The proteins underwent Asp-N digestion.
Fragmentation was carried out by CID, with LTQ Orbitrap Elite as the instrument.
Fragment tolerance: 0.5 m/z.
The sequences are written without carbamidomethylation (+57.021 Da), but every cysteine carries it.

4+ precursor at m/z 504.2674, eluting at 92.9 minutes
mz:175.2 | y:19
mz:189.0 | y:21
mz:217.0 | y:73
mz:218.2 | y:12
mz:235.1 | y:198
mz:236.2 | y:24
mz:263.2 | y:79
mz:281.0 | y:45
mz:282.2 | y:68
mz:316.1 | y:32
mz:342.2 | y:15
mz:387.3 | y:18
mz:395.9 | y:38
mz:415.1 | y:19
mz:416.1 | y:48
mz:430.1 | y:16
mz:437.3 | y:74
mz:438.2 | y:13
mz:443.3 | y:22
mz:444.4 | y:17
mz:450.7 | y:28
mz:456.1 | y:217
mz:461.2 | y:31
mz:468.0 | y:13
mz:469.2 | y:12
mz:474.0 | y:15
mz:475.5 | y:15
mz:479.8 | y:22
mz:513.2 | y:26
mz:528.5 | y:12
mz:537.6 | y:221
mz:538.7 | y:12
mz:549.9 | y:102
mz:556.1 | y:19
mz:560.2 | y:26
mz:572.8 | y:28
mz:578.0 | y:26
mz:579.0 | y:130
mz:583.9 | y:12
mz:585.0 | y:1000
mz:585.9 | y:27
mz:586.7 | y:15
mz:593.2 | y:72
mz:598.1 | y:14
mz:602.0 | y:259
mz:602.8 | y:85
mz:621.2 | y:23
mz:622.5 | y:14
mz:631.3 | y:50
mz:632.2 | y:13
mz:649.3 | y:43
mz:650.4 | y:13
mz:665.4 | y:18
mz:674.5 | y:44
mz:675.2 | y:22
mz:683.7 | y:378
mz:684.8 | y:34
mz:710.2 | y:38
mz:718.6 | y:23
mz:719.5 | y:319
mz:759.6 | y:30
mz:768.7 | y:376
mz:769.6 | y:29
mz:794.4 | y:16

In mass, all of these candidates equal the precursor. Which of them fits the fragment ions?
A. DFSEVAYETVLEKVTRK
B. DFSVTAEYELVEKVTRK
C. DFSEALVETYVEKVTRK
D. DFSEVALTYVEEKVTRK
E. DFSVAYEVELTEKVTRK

DFSEVAYETVLEKVTRK, candidate A. The counts of b and y ions that match are 15 for A, 8 for B, 8 for C, 12 for D and 8 for E.

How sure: near certain
Assigned peaks:
a2	235.1
b2	263.2
y11 3+	456.1
b4-H2O	461.2
y9 2+	537.6
y14-H2O 3+	549.9
y15 3+	585.0
y10 2+	602.0
b6	649.3
b6 isotope	650.4
y11 2+	683.7
y13 2+	768.7